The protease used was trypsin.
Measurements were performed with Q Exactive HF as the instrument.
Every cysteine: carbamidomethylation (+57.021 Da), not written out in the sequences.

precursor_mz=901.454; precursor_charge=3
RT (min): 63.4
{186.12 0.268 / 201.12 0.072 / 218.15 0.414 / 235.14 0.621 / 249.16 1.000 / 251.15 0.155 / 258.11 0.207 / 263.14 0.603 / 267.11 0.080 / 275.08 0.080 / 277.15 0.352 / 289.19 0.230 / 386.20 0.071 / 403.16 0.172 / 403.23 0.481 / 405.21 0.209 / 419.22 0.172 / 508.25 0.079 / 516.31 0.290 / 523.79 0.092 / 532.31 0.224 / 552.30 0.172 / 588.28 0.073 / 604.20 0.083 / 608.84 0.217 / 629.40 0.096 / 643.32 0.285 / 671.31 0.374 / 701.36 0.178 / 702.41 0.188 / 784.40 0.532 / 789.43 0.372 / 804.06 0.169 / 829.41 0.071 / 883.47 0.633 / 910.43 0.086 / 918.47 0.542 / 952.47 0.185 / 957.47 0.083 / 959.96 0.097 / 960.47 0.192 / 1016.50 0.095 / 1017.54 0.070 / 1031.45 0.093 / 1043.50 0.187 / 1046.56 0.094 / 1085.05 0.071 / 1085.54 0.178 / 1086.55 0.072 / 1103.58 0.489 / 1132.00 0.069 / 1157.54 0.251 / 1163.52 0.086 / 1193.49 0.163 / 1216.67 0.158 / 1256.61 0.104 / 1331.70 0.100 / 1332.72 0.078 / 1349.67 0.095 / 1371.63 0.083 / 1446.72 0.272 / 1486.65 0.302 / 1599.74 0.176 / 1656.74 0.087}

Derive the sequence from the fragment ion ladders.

Precursor (3+) at m/z 901.454: neutral mass 2701.340 Da.

y ions read from the C-terminal end; the starting point is water plus a proton (19.018):
y2 218.15: +199.13 = a gap that may be A + K (this step gives no order)
y3 289.19: +71.04 = A
y4 403.23: +114.04 = N
y5 516.31: +113.08 = L/I
y6 629.40: +113.09 = L/I
y7 789.43: +160.03 = C(+57.02)
y8 918.47: +129.04 = E
y9 1046.56: +128.09 = K
y10 1103.58: +57.02 = G
y11 1216.67: +113.09 = L/I
y12 1331.70: +115.03 = D
y13 1446.72: +115.02 = D
Spacing between the final y ion and MH+: 1255.63 = a stretch of undetermined residues

Reading the b ions from the N-terminus, with a proton (1.007) as the start:
b2 277.15: +276.14 = a gap that may be L/I + Y (this step gives no order)
b3 405.21: +128.06 = Q
b5 671.31: +266.10 = a gap that may be E + H (this step gives no order)
b6 784.40: +113.09 = L/I
b7 883.47: +99.07 = V
b8 1043.50: +160.03 = C(+57.02)
b9 1157.54: +114.04 = N
b10 1256.61: +99.07 = V
b11 1371.63: +115.02 = D
b12 1486.65: +115.02 = D
b13 1599.74: +113.09 = L/I
b14 1656.74: +57.00 = G

Putting the steps together: [276.14]Q[266.10]LVCNVDDLGKECLLNA[199.13]. This is not a full sequence. L is written for L/I.

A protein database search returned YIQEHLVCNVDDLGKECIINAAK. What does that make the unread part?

YI weighs 276.147, for the gap of 276.14.
EH weighs 266.102, for the gap of 266.10.
AK weighs 199.132, for the gap of 199.13.
The whole peptide comes to 2701.320 Da, against 2701.340 measured.

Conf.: 0.90
Fragment ions: a_2 249.16; b_7 883.47; y_8 918.47; b_6 784.40; y_10 1103.58; y_4 403.23; y_2 218.15; b_5 671.31; y_7 789.43; b_2 277.15; b_12 1486.65; y_5 516.31; a_5 643.32; y_13 1446.72; internal GK 186.12; b_9 1157.54; y_3 289.19; y_11²⁺ 608.84; b_3 405.21; internal QE 258.11; y_17²⁺ isotope 960.47; b_8 1043.50; b_13 1599.74; internal ECI 403.16; y_10²⁺ 552.30; y_11 1216.67; internal HL 251.15; b_10 1256.61; y_12 1331.70; y_17²⁺ 959.96; y_6 629.40; y_18²⁺ 1016.50; y_9 1046.56; y_9²⁺ 523.79; b_14 1656.74; y_16²⁺ 910.43; b_11 1371.63; internal EH 267.11; internal CN 275.08; internal IQEH 508.25; y_2-NH3 201.12; y_10-NH3 1086.55; y_4-NH3 386.20; y_19²⁺ 1085.05